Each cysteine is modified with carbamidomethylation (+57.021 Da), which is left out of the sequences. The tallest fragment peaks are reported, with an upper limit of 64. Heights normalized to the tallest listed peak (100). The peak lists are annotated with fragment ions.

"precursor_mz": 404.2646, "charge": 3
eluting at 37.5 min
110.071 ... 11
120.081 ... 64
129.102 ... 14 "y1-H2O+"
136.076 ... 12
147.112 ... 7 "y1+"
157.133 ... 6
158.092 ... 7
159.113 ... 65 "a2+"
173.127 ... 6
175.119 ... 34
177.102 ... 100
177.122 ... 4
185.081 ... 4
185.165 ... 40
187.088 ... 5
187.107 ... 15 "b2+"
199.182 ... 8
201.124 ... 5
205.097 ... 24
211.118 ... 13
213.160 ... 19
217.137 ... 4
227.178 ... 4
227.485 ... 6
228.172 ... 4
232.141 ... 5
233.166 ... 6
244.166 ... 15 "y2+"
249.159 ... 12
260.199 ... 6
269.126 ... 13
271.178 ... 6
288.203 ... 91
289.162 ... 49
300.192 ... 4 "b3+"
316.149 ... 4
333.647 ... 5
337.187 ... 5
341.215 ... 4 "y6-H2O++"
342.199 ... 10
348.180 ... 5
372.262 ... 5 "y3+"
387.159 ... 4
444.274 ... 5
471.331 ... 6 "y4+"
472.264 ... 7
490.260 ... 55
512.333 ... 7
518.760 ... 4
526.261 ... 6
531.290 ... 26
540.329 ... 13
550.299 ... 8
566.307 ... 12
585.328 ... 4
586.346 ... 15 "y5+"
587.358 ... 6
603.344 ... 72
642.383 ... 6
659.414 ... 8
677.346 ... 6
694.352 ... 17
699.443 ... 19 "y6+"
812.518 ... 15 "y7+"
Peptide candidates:
1. SVLVIIDVKPK, secure, 99%
Modified residues: none | Mass error: +1.9 ppm | Bond coverage: 9 of 10 | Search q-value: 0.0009 | Organism: Bos taurus

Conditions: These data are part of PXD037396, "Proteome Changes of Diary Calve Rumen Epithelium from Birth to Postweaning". The sample comes from Bos taurus. The sample: strain: Holstein; material: rumen epithelium. Proteolytic enzyme: trypsin. Which instrument and fragmentation? Q Exactive HF and HCD.